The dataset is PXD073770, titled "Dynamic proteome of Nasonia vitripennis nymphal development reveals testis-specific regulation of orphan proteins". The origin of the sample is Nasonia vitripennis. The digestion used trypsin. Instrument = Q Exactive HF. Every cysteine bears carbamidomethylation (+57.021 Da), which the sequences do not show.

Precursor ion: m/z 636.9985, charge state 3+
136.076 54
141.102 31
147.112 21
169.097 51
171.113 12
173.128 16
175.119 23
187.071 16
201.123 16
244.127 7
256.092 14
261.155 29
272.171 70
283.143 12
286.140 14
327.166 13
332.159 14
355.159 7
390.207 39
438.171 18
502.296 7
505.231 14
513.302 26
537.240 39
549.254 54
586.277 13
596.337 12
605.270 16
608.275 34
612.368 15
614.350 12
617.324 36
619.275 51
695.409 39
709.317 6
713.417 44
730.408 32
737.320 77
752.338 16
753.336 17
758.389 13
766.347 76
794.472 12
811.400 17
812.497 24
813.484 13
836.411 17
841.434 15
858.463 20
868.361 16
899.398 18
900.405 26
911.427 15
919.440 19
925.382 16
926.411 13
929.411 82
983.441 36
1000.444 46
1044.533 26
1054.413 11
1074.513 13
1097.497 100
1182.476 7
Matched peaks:
- Imm-Y, 136.076
- int PA-CO, 141.102
- int PA, 169.097
- int AV, 171.113
- int VT-CO, 173.128
- y1, 175.119
- int DA, 187.071
- int VT, 201.123
- int KD, 244.127
- int DAV, 286.140
- int PAY, 332.159
- y3, 390.207
- y4, 505.231
- b5, 513.302
- y9²⁺, 549.254
- b6, 612.368
- y5, 619.275
- b7-H2O, 695.409
- b7, 713.417
- y6, 766.347
- b8-H2O, 794.472
- b8, 812.497
- y7, 929.411
- y8, 1000.444
- y9, 1097.497
Top hit: VKDAVVTVPAYFNDSQR
How sure: 99%
Formula: C85H133N23O27
Mass error: -0.2 ppm
Cleavages seen: 11 of 16
Order not fixed by the main ion series: V1-V5, S15-Q16